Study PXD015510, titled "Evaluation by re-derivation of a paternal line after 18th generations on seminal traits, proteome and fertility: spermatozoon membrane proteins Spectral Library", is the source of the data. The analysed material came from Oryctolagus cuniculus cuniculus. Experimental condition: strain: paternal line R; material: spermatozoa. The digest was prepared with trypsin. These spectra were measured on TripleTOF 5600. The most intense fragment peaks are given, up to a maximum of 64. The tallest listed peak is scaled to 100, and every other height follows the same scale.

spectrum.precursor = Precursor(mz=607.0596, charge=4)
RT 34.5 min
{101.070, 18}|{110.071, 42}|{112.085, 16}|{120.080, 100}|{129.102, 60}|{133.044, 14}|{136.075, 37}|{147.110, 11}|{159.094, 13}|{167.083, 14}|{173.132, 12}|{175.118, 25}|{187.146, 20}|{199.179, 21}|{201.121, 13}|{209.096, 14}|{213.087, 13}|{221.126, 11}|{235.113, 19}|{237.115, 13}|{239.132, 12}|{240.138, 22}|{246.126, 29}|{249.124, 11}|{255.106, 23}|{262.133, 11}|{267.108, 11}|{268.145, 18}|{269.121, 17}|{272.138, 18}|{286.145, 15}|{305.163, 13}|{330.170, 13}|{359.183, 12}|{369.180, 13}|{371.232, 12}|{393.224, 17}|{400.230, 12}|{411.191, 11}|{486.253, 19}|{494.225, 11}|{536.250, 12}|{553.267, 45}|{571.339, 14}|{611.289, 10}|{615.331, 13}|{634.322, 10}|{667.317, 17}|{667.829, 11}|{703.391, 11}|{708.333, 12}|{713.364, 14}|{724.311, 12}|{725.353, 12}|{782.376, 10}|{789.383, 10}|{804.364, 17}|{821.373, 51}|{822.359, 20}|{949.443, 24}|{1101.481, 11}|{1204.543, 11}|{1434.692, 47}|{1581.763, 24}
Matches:
1. IKETVC[+57.0215]IFTLDRQPGNC[+57.0215]AFR - 99%
Elemental formula: C105H169N31O31S2; Monoisotopic mass: 2424.2042 Da; Bonds covered: 11 of 19; Order not shown by the fragments: I1-E3, T4-V5, C6-I7, L10-D11, G15-C17, A18-F19
Annotated peaks: 101.070 (Imm-Q); 112.085 (Imm-R-NH3); 120.080 (Imm-F); 133.044 (Imm-C(cam)); 175.118 (y1); 269.121 (internal PGN); 305.163 (y2-NH3); 369.180 (y9³⁺); 371.232 (b3); 393.224 (y3); 411.191 (y7²⁺); 553.267 (y9²⁺); 571.339 (b5); 667.317 (y11²⁺); 713.364 (b6-H2O); 724.311 (y6); 782.376 (y13-H2O²⁺); 821.373 (y7); 949.443 (y8); 1434.692 (y12); 1581.763 (y13)